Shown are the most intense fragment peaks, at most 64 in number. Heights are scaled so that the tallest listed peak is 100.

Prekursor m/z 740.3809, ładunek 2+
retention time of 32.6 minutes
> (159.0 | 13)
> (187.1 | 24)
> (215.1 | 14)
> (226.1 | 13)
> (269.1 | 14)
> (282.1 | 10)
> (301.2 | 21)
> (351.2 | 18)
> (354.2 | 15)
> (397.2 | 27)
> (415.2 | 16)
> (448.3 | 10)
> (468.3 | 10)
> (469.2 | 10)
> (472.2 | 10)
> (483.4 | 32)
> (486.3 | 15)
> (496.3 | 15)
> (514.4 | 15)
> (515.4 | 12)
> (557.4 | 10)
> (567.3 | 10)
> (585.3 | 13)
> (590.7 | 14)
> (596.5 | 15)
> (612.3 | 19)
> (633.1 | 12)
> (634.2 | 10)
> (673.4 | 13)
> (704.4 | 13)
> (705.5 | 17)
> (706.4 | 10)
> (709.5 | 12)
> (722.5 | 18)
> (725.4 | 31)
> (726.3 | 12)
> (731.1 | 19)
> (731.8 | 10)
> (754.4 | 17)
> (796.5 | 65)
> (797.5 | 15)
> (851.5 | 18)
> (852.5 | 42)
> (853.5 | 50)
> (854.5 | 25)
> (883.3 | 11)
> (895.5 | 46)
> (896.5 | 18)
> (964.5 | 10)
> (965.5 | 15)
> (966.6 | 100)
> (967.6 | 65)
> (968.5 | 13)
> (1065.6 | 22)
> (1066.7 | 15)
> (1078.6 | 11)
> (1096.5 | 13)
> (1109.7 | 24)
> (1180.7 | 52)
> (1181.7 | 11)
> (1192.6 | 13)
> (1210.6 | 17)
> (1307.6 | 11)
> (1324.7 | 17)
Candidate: EGIDVAVALEHGNR
Certainty: 99%
PTMs: none
Molecular formula: C62H102N20O22
Calculated monoisotopic mass: 1478.7478 Da
Mass error: -0.3 ppm
Bond coverage: 10 of 13
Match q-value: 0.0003
Neutral mass: 1478.747 Da
Order taken from the database: E1-G2, H11-G12, N13-R14
Ions assigned:
| m/z | ion |
|---|---|
| 483.4 | y4 |
| 612.3 | y5 |
| 725.4 | y6 |
| 796.5 | y7 |
| 895.5 | y8 |
| 448.3 | y8^2 |
| 966.6 | y9 |
| 1065.6 | y10 |
| 1180.7 | y11 |
| 187.1 | b2 |
| 415.2 | b4 |
| 514.4 | b5 |
| 585.3 | b6 |
| 596.5 | b12^2 |
| 282.1 | b3-18 |
| 397.2 | b4-18 |
| 496.3 | b5-18 |
| 567.3 | b6-18 |
| 159.0 | a2 |
| 486.3 | a5 |
| 557.4 | a6 |
| 726.3 | y6 iso1 |
| 797.5 | y7 iso1 |
| 896.5 | y8 iso1 |
| 967.6 | y9 iso1 |
| 1066.7 | y10 iso1 |
| 1181.7 | y11 iso1 |

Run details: An anaerobic enrichment culture dominated by Acetobacterium wieringae (with a minor Comamonas sp.) was grown on H2/bicarbonate with or without isoprene to find proteins involved in isoprene reduction to methylbutene. Label-free comparative metaproteomics of replicate cultures from both conditions was combined with metagenome-assembled genomes. Conditions of this sample: organism: enrichment culture (Acetobacterium wieringae and Comamonas sp.); material: cells; medium: H2/bicarbonate minimal medium; treatment: isoprene; time: 10 days. Peptides were produced with trypsin as the protease. The peptide ions were fragmented by HCD; the mass spectrometer was Orbitrap Fusion Lumos. The fragment scans are low resolution (about ±0.5 m/z).